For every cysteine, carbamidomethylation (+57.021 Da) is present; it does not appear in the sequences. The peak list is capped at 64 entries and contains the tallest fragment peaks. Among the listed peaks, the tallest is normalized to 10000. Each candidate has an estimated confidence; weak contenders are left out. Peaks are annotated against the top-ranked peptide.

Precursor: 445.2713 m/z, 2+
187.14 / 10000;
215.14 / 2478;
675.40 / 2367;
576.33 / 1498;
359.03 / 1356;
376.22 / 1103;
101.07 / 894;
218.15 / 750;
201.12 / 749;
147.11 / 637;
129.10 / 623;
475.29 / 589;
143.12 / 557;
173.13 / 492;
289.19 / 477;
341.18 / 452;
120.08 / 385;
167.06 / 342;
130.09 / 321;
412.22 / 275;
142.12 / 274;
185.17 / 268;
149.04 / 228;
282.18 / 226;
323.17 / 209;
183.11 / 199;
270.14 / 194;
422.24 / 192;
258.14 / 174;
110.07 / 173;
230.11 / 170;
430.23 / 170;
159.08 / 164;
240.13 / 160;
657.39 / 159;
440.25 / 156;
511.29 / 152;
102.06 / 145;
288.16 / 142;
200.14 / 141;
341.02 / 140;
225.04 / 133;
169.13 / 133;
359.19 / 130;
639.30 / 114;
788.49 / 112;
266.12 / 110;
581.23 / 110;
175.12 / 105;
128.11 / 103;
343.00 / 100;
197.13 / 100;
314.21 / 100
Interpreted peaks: 147.11 = y(1)+ +K, 475.29 = y(4)+ +NTL, 675.40 = y(6)+ +IS, 788.49 = y(7)+ +L, 215.14 = b(2)+ +TL, 129.10 = y(1)-H2O+, 130.09 = y(1)-NH3+, 657.39 = y(6)-H2O+, 197.13 = b(2)-H2O+, 511.29 = b(5)-H2O+, 187.14 = a(2)+, 173.13 = int IS-CO, 183.11 = int IS-H2O, 201.12 = int IS, 314.21 = int LIS
Putative peptide: TLISNTLK
Match confidence: fairly high, 95%
Modified residues: none; Elemental formula: C39H72N10O13; Bonds covered: 4 of 7; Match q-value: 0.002

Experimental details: The protease used was trypsin. Peptides were fragmented with HCD and the spectra were recorded on Q Exactive HF.